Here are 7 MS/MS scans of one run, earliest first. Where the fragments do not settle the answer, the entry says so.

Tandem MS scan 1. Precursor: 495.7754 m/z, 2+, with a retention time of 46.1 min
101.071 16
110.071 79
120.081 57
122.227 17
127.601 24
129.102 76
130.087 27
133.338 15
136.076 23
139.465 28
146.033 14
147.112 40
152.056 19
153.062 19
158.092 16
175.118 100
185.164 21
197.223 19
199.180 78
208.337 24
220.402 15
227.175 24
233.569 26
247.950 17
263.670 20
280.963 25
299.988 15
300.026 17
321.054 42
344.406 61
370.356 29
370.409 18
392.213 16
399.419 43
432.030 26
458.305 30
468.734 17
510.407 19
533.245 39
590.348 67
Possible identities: unassigned
Neutral mass: 989.536 Da

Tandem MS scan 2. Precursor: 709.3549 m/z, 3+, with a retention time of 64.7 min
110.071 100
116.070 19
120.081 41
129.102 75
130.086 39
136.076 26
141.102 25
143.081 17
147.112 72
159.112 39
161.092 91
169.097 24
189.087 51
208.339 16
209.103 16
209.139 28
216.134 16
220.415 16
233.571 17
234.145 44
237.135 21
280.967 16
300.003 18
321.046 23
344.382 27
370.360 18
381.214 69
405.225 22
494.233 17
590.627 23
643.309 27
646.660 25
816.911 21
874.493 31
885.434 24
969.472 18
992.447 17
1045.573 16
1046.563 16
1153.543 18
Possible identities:
1. TSPAHVTGINRPHDFDFSK, good, 90%
Modifications: none
Share of listed intensity explained: 70%
Bonds covered: 8 of 18
Neutral mass: 2125.043 Da
Order taken from the database: T1-S2, P3-A4, V6-R11, P12-D14, F15-D16
Annotation: y1 +K (147.112) | y2 +S (234.145) | y3 +F (381.214) | y5 +FD (643.309) | y8 +PHD (992.447) | y14^2+ (816.911) | y15^2+ +H (885.434) | y17^3+ +PA (646.660) | b2 +TS (189.087) | b5 +PAH (494.233) | y1-H2O (129.102) | y1-NH3 (130.086) | y2-H2O (216.134) | a2 (161.092) | int. PA-CO (141.102) | int. PA (169.097) | int. AH (209.103) | int. HV-CO (209.139) | int. HV (237.135) | int. PAHV (405.225) | H immonium (110.071) | F immonium (120.081)

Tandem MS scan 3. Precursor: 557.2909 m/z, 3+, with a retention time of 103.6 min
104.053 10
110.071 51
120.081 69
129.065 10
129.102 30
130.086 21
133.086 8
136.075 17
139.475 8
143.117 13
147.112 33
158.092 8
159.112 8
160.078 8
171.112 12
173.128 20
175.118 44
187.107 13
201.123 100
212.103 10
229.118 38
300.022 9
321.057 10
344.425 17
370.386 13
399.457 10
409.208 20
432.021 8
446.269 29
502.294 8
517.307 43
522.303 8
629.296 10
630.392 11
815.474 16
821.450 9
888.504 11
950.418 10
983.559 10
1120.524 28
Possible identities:
1. LSVLHGIN(-nh3)APEFFDK, fair, 70%
Neutral mass: 1668.851 Da
Annotation: y1 +K (147.112) | y3 +FD (409.208) | y8 (950.418) | y10 +GI (1120.524) | y11^2+ +H (629.296) | b2 +LS (201.123) | y1-H2O (129.102) | y1-NH3 (130.086) | a2 (173.128) | int. GI-CO (143.117) | int. SV-CO (159.112) | int. GI (171.112) | int. SV (187.107) | H immonium (110.071) | F immonium (120.081)

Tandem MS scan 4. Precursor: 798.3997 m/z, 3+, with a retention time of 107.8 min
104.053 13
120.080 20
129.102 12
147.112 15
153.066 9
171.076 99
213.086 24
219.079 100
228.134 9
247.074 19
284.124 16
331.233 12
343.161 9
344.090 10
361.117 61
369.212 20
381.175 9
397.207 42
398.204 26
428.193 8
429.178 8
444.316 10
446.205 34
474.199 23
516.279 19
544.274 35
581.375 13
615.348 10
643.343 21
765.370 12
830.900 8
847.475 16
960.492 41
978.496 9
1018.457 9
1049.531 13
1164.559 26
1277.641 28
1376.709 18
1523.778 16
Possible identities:
1. DMGGLPDALFVIDADH(ox)EHIAIK, tentative, 40%
Neutral mass: 2392.177 Da
Annotation: y1 +K (147.112) | y3 +AI (331.233) | y4 +I (444.316) | y5 +H (581.375) | y8 +DH(ox)E (978.496) | y9 +A (1049.531) | y10 +D (1164.559) | y11 +I (1277.641) | y12 +V (1376.709) | y13 +F (1523.778) | y17^2+ (960.492) | b2 +DM (247.074) | b4 +GG (361.117) | b5 +L (474.199) | y1-H2O (129.102) | a2 (219.079) | a5 (446.205) | int. PD (213.086) | int. GGL (228.134) | int. PDA (284.124) | int. LPDA (397.207) | int. PDALF (544.274) | int. PDALFV (643.343) | M immonium (104.053) | F immonium (120.080)

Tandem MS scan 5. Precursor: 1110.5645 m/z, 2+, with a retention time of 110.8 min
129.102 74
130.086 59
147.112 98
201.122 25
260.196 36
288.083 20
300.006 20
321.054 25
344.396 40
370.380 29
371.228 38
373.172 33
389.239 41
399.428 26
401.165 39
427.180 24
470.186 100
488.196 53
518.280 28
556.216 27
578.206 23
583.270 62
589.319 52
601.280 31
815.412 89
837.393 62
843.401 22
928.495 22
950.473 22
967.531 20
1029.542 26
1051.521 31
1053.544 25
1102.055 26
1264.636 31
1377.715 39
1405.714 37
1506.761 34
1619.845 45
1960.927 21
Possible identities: no reliable match
Neutral mass: 2219.114 Da

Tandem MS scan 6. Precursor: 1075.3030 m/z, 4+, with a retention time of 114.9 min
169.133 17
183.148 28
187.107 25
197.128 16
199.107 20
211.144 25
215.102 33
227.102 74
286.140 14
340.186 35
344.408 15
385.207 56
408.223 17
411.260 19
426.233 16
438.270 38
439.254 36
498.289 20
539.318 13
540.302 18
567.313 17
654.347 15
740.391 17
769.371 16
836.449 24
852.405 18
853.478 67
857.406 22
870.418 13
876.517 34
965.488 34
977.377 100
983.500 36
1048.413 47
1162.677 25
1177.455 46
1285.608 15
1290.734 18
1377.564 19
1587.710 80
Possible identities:
1. DVAVLNQLPLVQPEIVPVGATIDDTLPITVEAPEAC(gsh)PR, speculative, 35%
Neutral mass: 4297.183 Da
Annotation: y6 (977.377) | y7 +A (1048.413) | y8 +E (1177.455) | y10 +TV (1377.564) | y12 +PI (1587.710) | y22^2+ (1285.608) | b2 +DV (215.102) | b3 +A (286.140) | b4 +V (385.207) | b5 +L (498.289) | b7 +NQ (740.391) | b8 +L (853.478) | b11 +PLV (1162.677) | b12 +Q (1290.734) | b8-NH3 (836.449) | a2 (187.107) | int. VP-CO (169.133) | int. LP-CO (183.148) | int. VP (197.128) | int. PE-CO (199.107) | int. LP (211.144) | int. PE (227.102) | int. PEI (340.186) | int. PITV (411.260) | int. PVGAT (426.233) | int. PLVQ (438.270) | int. PEIV (439.254) | int. PVGATI (539.318) | int. PITVE (540.302)

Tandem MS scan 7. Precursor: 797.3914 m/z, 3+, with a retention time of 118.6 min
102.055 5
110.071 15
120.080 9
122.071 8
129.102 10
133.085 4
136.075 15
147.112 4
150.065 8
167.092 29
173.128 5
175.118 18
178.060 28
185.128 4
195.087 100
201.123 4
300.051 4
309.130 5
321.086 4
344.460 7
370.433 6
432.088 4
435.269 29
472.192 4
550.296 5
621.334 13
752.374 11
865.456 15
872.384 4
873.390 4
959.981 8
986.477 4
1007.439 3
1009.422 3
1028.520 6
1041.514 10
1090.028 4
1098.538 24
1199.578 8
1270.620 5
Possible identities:
1. GHNYSLEALLAGNYLMADLFR and a sodium ion in place of a proton (+21.982 Da), position not fixed by the fragments, good, 90%
Neutral mass: 2389.152 Da
Annotation: y1 +R (175.118) | y3 +LF (435.269) | y4 +D (550.296) | y5 +A (621.334) | y6 +M (752.374) | y7 +L (865.456) | y8 +Y (1028.520) | y10 +GN (1199.578) | y11 +A (1270.620) | y17^2+ (959.981) | y18^2+ +Y (1041.514) | y19^2+ +N (1098.538) | b2 +GH (195.087) | b3 +N (309.130) | b4 +Y (472.192) | y19-NH3^2+ (1090.028) | a2 (167.092) | int. SL-CO (173.128) | int. AL (185.128) | int. SL (201.123) | H immonium (110.071) | F immonium (120.080) | Y immonium (136.075)

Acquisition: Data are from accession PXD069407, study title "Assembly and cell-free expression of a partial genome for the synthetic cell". The sample: material: cell-free expression reaction (PURE system); time: 16 h at 37 °C; extract: tryptic digest. The sample was digested using trypsin. Acquisition was done on Q Exactive.